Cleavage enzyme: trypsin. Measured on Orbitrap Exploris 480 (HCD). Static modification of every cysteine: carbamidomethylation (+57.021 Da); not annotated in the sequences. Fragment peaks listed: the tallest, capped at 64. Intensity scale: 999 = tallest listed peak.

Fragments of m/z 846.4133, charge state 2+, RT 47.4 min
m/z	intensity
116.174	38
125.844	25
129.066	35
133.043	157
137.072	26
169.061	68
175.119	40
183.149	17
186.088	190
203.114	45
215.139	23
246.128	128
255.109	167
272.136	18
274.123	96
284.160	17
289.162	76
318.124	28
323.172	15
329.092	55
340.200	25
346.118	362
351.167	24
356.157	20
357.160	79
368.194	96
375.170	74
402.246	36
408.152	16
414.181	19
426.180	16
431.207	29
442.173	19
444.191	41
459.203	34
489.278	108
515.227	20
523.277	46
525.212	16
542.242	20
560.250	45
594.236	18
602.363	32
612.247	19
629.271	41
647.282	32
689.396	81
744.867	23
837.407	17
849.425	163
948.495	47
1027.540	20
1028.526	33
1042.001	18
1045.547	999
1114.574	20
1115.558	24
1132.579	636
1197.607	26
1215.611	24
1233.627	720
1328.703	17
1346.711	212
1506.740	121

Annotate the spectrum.
175.12 = y1, 289.16 = y2, 402.25 = y3, 489.28 = y4, 602.36 = y5, 689.40 = y6, 849.43 = y7, 948.50 = y8, 1045.55 = y9, 523.28 = y9++, 1132.58 = y10, 1233.63 = y11, 1346.71 = y12, 1506.74 = y13, 186.09 = b2, 346.12 = b3, 459.20 = b4, 560.25 = b5, 647.28 = b6, 272.14 = y2-NH3, 1027.54 = y9-H2O, 1028.53 = y9-NH3, 1114.57 = y10-H2O, 1115.56 = y10-NH3, 1215.61 = y11-H2O, 1328.70 = y12-H2O, 744.87 = y13-H2O++, 169.06 = b2-NH3, 329.09 = b3-NH3, 442.17 = b4-NH3, 542.24 = b5-H2O, 629.27 = b6-H2O, 318.12 = a3, 431.21 = a4, 837.41 = prec-H2O++, 215.14 = internal LT, 246.13 = internal CL-CO, 274.12 = internal CL, 284.16 = internal SPV, 357.16 = internal PVC, 375.17 = internal CLT, 444.19 = internal SPVC, 133.04 = imm. C(cam)

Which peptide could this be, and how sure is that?
- GQCLTSPVCSLSINR (prob. 99%)

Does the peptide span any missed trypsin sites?
None.